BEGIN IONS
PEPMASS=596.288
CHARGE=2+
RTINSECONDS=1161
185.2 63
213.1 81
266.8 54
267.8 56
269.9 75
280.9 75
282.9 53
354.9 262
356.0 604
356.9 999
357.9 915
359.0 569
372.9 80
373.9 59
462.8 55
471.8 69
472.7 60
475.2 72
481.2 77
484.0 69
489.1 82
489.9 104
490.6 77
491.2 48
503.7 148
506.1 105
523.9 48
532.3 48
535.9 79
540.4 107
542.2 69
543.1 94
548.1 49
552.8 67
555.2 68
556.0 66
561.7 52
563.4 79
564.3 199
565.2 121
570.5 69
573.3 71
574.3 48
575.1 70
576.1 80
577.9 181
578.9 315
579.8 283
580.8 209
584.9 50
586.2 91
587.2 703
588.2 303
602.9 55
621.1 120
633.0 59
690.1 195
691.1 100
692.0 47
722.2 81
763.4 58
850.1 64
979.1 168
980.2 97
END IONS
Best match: IVEQTDM[+15.9949]PSR, probability 99%
Molecular formula: C48H82N14O19S
Intensity explained: 16%
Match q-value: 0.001
Neutral mass: 1190.561 Da
Assignments: 213.1: b2, 489.1: y4-NH3, 506.1: y4, 543.1: a5, 587.2: precursor-H2O 2+, 621.1: y5, 722.2: y6, 979.1: y8, 980.2: y8 isotope

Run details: Proteolysis: trypsin. The experiment used CID for fragmentation. MS2 resolution: low (0.5 m/z tolerance).